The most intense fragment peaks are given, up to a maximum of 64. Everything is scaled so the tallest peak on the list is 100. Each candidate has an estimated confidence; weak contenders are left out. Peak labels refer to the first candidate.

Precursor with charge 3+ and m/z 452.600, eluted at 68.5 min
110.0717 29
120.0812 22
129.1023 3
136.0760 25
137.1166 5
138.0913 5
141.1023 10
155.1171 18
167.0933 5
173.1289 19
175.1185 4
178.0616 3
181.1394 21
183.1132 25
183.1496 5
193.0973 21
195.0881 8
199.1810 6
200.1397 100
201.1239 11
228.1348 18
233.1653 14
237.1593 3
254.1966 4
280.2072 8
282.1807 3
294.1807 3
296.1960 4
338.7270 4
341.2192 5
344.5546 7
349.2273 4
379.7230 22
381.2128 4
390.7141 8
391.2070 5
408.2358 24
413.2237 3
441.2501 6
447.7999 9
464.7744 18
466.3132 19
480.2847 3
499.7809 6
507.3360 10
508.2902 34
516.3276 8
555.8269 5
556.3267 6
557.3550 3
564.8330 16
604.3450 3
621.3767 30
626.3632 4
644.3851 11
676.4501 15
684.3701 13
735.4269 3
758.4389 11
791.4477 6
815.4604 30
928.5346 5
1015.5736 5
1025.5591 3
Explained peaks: 181.1394: y1, 280.2072: y2, 507.3360: y4, 621.3767: y5, 758.4389: y6, 379.7230: y6²⁺, 815.4604: y7, 408.2358: y7²⁺, 928.5346: y8, 464.7744: y8²⁺, 1015.5736: y9, 508.2902: y9²⁺, 564.8330: y10²⁺, 228.1348: b2, 341.2192: b3, 604.3450: y5-NH3, 499.7809: y9-NH3²⁺, 555.8269: y10-H2O²⁺, 556.3267: y10-NH3²⁺, 200.1397: a2, 167.0933: int. GH-CO, 173.1289: int. LS-CO, 183.1132: int. LS-H2O, 195.0881: int. GH, 201.1239: int. LS, 441.2501: int. NNIV, 110.0717: imm H
Hits:
1. NLLSLGHNNIVR(+6.02) [99%]
Modifications: a heavy SILAC label on R12; Calculated monoisotopic mass: 1354.7777 Da; Explained intensity: 62%; Organism: Homo sapiens; Observed mass: 1354.778 Da

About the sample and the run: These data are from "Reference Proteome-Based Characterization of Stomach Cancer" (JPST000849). Source organism: Homo sapiens. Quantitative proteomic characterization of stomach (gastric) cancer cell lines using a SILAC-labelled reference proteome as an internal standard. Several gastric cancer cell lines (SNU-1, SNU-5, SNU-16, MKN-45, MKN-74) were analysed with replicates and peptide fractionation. Gastric cancer cell lysates mixed with a heavy SILAC-labelled reference proteome, digested, peptides fractionated, and fractions analysed by LC-MS/MS on a Q Exactive. Enzyme: trypsin. Acquisition: HCD on Q Exactive.